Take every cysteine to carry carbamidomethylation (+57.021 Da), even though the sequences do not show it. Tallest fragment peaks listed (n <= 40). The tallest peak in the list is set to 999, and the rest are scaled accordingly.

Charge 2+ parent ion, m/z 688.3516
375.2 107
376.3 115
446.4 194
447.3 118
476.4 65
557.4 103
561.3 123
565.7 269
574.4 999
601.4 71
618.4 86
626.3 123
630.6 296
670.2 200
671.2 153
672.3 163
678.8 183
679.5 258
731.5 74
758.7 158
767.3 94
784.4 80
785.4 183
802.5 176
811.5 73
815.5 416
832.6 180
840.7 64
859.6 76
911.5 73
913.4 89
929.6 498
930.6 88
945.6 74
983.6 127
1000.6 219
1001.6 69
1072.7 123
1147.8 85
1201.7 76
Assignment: DIFANGAIQAAER (very strong)
Mods: none
Monoisotopic mass: 1374.6892 Da
Error: -0.4 ppm
Bonds covered: 10 of 12
Protein: 4-hydroxy-tetrahydrodipicolinate reductase (dapB, A6QGU7)
Taxon: Staphylococcus aureus
Observed mass: 1374.689 Da
Residues the ladder does not order: D1-I2, A7-I8
Peak assignments:
| m/z | ion |
|---|---|
| 375.2 | y3 |
| 446.4 | y4 |
| 574.4 | y5 |
| 815.5 | y8 |
| 929.6 | y9 |
| 1000.6 | y10 |
| 1147.8 | y11 |
| 376.3 | b3 |
| 447.3 | b4 |
| 561.3 | b5 |
| 618.4 | b6 |
| 802.5 | b8 |
| 930.6 | b9 |
| 1001.6 | b10 |
| 1072.7 | b11 |
| 1201.7 | b12 |
| 557.4 | y5-NH3 |
| 911.5 | y9-H2O |
| 601.4 | b6-NH3 |
| 672.3 | b7-NH3 |
| 784.4 | b8-H2O |
| 785.4 | b8-NH3 |
| 983.6 | b10-H2O or y10-NH3 |
| 679.5 | p-H2O 2+ |

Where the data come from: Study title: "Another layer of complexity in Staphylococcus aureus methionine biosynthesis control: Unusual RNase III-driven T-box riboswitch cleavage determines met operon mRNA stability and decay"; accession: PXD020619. Origin (species): Staphylococcus aureus subsp. aureus str. Newman. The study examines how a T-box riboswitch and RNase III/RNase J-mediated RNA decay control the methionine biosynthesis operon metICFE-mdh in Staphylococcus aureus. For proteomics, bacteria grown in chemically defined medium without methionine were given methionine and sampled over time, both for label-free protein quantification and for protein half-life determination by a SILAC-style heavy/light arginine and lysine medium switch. Conditions of this sample: strain: Newman; material: cells; medium: chemically defined medium without methionine; treatment: methionine addition after methionine deprivation; dose: 10 mM methionine. The digestion used trypsin. Fragment tolerance: 0.5 m/z.